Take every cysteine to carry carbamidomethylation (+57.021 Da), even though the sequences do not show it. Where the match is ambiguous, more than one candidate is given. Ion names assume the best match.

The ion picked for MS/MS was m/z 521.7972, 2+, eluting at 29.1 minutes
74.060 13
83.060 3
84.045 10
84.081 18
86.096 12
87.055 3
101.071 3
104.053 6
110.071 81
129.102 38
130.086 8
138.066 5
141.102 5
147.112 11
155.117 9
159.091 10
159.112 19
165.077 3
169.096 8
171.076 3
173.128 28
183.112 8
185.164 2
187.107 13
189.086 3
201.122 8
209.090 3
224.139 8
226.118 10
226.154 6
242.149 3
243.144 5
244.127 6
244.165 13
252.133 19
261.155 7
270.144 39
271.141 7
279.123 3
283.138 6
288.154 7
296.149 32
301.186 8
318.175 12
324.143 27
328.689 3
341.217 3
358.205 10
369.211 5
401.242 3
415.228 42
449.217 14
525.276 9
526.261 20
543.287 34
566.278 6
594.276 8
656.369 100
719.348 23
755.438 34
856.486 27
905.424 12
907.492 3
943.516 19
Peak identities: 74.060 [Imm-T]; 84.045 [Imm-Q-NH3]; 84.081 [Imm-K-NH3]; 86.096 [Imm-L/I]; 101.071 [Imm-Q]; 129.102 [y(1)-H2O]; 130.086 [y(1)-NH3]; 147.112 [y(1)]; 159.112 [a(2)]; 169.096 [b(2)-H2O]; 171.076 [internal-ST-H2O]; 173.128 [internal-TV-CO]; 183.112 [internal-TV-H2O]; 187.107 [b(2)]; 189.086 [internal-ST]; 201.122 [internal-TV]; 226.154 [y(2)-H2O]; 242.149 [internal-IQ]; 244.165 [y(2)]; 270.144 [b(3)-H2O]; 288.154 [b(3)]; 301.186 [y(3)]; 328.689 [y(7)²⁺]; 341.217 [internal-VIQ]; 358.205 [y(4)]; 369.211 [b(4)-H2O]; 415.228 [y(5)]; 526.261 [y(6)-NH3]; 543.287 [y(6)]; 656.369 [y(7)]; 755.438 [y(8)]; 856.486 [y(9)]; 943.516 [y(10)]
Best match: VSTVIQGGGPK
Assignment confidence: 99%
Mods: none; Molecular formula: C45H79N13O15; Calculated monoisotopic mass: 1041.5819 Da; Precursor error: -1.9 ppm; Matched intensity: 62%; Precursor neutral mass: 1041.580 Da; Residues the ladder does not order: none
Apparently also in the isolation window: HWGGGVMGNK/2 at m/z 521.75, with 261.155 [y(2)]; 318.175 [y(3)]; 324.143 [b(2)]; 449.217 [y(4)]; 594.276 [b(6)]; 719.348 [y(8)]; 905.424 [y(9)]

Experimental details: Sample source (organism): Mytilus edulis. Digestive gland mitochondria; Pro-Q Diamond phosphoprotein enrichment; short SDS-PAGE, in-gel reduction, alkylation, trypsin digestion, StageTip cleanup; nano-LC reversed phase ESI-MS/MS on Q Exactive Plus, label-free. Sample conditions: material: digestive gland mitochondria; extract: phosphoprotein enrichment; treatment: hypoxia-reoxygenation (10 min anoxia, 15 min reoxygenation). The proteins underwent trypsin digestion.